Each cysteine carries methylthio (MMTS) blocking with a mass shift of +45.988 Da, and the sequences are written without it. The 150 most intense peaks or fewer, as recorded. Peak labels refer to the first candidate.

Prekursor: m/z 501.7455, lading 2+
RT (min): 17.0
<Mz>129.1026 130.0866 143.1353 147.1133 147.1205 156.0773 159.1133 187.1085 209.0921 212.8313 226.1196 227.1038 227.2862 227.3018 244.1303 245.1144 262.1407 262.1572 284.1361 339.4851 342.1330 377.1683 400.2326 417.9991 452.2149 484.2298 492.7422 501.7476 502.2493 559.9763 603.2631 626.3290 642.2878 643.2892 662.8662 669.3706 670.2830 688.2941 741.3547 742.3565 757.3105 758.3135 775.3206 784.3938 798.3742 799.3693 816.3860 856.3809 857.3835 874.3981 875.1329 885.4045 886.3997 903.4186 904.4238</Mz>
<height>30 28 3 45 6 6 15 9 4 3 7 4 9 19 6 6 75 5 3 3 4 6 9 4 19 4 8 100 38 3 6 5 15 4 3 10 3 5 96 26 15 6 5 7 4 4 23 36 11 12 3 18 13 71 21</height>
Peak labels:
m/z 147.11: y1
m/z 262.14: y2
m/z 377.17: y3
m/z 603.26: y5
m/z 816.39: y7
m/z 903.42: y8
m/z 452.21: y8++
m/z 187.11: b2
m/z 244.13: b3
m/z 400.23: b4
m/z 626.33: b6
m/z 741.35: b7
m/z 856.38: b8
m/z 129.10: y1-H2O
m/z 130.09: y1-NH3
m/z 245.11: y2-NH3
m/z 798.37: y7-H2O
m/z 885.40: y8-H2O
m/z 226.12: b3-H2O
m/z 159.11: a2
m/z 492.74: p-H2O++
m/z 501.75: p++
m/z 209.09: internal-PE-H2O
m/z 227.10: internal-PE
m/z 342.13: internal-PED
m/z 502.25: p++ isotope
m/z 742.36: b7 isotope
m/z 857.38: b8 isotope
m/z 904.42: y8 isotope
Plausible peptides:
1) VSGRPEDDK | 0.99
Molecular formula: C40H67N13O17
Error: -1.3 ppm
Backbone bonds with an ion: 7 of 8
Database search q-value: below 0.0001
Measured neutral mass: 1001.476 Da

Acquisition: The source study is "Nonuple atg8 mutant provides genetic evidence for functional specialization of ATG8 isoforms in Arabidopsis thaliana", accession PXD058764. The sample was prepared from Arabidopsis thaliana. The sample: strain: Col-0; material: seedlings, 7-day-old; extract: streptavidin pull-down of biotinylated proteins, on-bead trypsin digest. Digest: trypsin. The mass spectrometer used was Orbitrap Exploris 480, with HCD as the fragmentation method.